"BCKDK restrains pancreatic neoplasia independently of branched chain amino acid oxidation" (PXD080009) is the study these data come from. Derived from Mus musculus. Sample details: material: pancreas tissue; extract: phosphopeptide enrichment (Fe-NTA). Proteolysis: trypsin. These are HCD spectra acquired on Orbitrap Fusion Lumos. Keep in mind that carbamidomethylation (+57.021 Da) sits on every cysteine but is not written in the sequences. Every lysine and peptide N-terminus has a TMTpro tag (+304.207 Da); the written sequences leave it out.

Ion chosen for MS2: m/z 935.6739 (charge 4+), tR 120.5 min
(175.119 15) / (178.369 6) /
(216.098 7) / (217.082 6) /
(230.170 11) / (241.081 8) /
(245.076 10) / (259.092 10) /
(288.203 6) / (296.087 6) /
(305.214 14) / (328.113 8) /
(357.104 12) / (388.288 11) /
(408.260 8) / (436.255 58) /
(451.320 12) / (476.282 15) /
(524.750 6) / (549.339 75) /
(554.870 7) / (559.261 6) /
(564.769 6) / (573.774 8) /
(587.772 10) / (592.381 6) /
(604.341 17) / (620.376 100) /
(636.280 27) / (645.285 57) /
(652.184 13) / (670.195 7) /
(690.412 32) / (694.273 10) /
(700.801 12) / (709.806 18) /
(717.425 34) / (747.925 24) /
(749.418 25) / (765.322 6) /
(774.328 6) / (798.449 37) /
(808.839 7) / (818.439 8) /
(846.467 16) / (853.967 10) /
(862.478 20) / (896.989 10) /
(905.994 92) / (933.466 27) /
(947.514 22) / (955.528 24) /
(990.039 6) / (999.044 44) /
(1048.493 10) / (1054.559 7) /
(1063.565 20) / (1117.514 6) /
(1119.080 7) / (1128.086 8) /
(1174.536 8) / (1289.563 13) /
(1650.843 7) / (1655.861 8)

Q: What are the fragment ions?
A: 175.12 is y1 +R | 288.20 is y2 +L | 476.28 is y4 +ST | 604.34 is y5 +Q | 717.43 is y6 +L | 846.47 is y7 +E | 947.51 is y8 +T | 690.41 is y9²⁺ +K | 747.93 is y10²⁺ +D | 798.45 is y11²⁺ +T | 862.48 is y12²⁺ +Q | 905.99 is y13²⁺ +S | 955.53 is y14²⁺ +V | 999.04 is y15²⁺ +S | 1063.57 is y16²⁺ +E | 1128.09 is y17²⁺ +E | 436.26 is b1 +M | 549.34 is b2 +L | 620.38 is b3 +A | 749.42 is b4 +E | 853.97 is y12-NH3²⁺ | 896.99 is y13-H2O²⁺ | 990.04 is y15-H2O²⁺ | 1054.56 is y16-H2O²⁺ | 1119.08 is y17-H2O²⁺ | 818.44 is b5-H3PO4 | 933.47 is b6-H3PO4 | 1048.49 is b7-H3PO4 | 408.26 is a1 | 592.38 is a3 | 216.10 is int. SQ | 217.08 is int. ES | 241.08 is int. EE-H2O | 245.08 is int. DE | 259.09 is int. EE | 305.21 is cleaved tag

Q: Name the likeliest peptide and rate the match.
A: MLAES(+79.97)DDS(+79.97)GDEESVSQTDKTELQSTLR - high, 90%; or MLAES(+79.97)DDSGDEES(+79.97)VSQTDKTELQSTLR - very low, 5%
The site of the modification is ambiguous.

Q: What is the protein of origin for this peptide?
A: Oxysterol-binding protein 1 (Osbp, Q3B7Z2), residues 184 to 210.

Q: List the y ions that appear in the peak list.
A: y1, y2, y4, y5, y6, y7, y8, y9, y10, y11, y12, y13, y14, y15, y16 and y17.